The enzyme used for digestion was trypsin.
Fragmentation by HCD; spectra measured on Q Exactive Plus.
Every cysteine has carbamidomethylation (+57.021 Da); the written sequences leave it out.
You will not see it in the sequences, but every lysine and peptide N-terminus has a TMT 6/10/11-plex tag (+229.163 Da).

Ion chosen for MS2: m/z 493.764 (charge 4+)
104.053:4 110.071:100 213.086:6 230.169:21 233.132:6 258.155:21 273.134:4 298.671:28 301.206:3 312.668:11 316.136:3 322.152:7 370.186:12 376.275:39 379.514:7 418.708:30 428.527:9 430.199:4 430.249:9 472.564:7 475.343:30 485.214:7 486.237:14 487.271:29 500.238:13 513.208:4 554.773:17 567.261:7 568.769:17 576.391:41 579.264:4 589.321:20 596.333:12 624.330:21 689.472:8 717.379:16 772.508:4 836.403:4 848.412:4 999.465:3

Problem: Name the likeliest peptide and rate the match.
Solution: AEGHPDYHM(+15.99)ITVK [99%]

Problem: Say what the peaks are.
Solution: 104.05 (imm M); 110.07 (imm H); 213.09 (internal-PD); 230.17 (intact tag); 301.21 (b1); 312.67 (b4(2+)); 376.28 (y1); 379.51 (b8(3+)); 418.71 (b6(2+)); 428.53 (b9(3+)); 430.25 (b2); 475.34 (y2); 487.27 (b3); 500.24 (b7(2+)); 513.21 (internal-HPDY); 568.77 (b8(2+)); 576.39 (y3); 596.33 (a4); 624.33 (b4); 689.47 (y4); 772.51 (y5-CH4SO); 836.40 (b6); 999.47 (b7)

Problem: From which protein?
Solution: 50S ribosomal protein L31 (rpmE, A0A3T1CHY9), residues 3 to 15.

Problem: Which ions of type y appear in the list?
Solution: y1, y2, y3 and y4.

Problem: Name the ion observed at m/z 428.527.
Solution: Assignment for m/z 428.527: b9(3+), i.e. the first 9 residues (AEGHPDYHM), charge 3+.

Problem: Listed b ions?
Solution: b1, b2, b3, b4, b6, b7, b8 and b9.